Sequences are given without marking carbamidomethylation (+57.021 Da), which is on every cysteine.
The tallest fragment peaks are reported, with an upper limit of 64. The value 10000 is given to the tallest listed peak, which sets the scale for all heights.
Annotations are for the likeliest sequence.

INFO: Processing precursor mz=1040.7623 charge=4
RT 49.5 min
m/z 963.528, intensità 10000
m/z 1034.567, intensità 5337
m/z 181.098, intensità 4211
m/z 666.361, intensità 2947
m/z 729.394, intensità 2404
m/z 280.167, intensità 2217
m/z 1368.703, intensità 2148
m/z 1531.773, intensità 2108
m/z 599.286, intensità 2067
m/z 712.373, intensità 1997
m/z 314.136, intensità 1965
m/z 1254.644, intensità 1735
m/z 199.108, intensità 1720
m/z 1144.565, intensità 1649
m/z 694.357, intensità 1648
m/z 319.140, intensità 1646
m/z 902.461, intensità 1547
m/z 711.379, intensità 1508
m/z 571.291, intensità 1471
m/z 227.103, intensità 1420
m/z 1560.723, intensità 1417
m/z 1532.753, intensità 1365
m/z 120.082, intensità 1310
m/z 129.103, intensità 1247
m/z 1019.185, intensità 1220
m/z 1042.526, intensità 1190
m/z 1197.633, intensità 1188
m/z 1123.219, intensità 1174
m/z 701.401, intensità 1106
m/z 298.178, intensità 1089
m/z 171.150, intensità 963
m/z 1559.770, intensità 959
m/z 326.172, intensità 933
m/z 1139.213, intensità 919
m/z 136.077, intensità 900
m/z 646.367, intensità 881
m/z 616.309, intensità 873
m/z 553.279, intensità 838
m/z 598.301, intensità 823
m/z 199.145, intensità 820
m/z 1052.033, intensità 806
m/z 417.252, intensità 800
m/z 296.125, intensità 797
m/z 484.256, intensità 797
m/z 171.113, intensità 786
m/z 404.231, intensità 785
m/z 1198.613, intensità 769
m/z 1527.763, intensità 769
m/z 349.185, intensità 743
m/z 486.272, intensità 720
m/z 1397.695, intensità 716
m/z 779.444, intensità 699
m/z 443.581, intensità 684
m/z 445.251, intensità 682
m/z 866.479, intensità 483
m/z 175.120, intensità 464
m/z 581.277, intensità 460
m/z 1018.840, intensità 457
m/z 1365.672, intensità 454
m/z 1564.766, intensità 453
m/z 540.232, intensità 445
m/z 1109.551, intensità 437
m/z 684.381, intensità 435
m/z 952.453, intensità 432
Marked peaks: [(175.120, "y1"), (349.185, "y3"), (666.361, "y6"), (779.444, "y7"), (866.479, "y8"), (963.528, "y9"), (1034.567, "y10"), (1197.633, "y11"), (1254.644, "y12"), (1368.703, "y13"), (1531.773, "y14"), (902.461, "y17++"), (1052.033, "y20++"), (1109.551, "y21++"), (1559.770, "y29++"), (1144.565, "y32+++"), (199.108, "b2"), (298.178, "b3"), (445.251, "b4"), (616.309, "b6"), (729.394, "b7"), (1042.526, "b10"), (1527.763, "y29-CH4SO++"), (181.098, "b2-H2O"), (280.167, "b3-H2O"), (484.256, "b5-H2O"), (598.301, "b6-H2O"), (599.286, "b6-NH3"), (711.379, "b7-H2O"), (712.373, "b7-NH3"), (171.113, "a2"), (417.252, "a4"), (701.401, "a7"), (227.103, "internal-PE"), (296.125, "internal-PTD-H2O"), (314.136, "internal-PTD"), (319.140, "internal-FGN"), (326.172, "internal-PEV"), (540.232, "internal-PTDPE"), (120.082, "immonium F"), (136.077, "immonium Y")]
ID: PTVFGNLPTDPEVTQAM(ox)KDALDSGKYNGYAPSIGFLSSR [high]
Modifications: oxidation on M17
Precursor error: -0.2 ppm
Share of listed intensity explained: 77%
Source protein: Tyrosine aminotransferase (TAT, P17735)
Species: Homo sapiens
Measured neutral mass: 4159.020 Da
Order not shown by the fragments: P1-T2, G5-N6, P8-D10, P11-K18, A20-D22, S23-K25, G34-L36

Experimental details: The sample was sourced from Homo sapiens. The fragments were produced by HCD.